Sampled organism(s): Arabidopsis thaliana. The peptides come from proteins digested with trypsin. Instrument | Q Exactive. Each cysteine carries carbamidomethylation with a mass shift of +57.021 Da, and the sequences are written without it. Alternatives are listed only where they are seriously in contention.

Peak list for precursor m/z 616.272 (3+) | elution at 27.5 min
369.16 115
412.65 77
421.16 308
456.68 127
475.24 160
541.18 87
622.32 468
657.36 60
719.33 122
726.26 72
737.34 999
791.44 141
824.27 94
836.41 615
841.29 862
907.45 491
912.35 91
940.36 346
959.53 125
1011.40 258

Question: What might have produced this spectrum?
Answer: CENHNADVAVDFYHR (confident, 99%)

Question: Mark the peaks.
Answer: y5 (737.34) | b7 (841.29) | y6 (836.41) | y7 (907.45) | y4 (622.32) | b8 (940.36) | b7++ (421.16) | b9 (1011.40) | y3 (475.24) | y5-H2O (719.33) | b7-NH3 (824.27) | b4 (541.18) | b6 (726.26)

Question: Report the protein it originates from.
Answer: Beta-D-glucopyranosyl abscisate beta-glucosidase (BGLU18, Q9SE50), residues 84 to 98 (not unique: other genes encoding it, 3).

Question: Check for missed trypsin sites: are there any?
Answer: None present.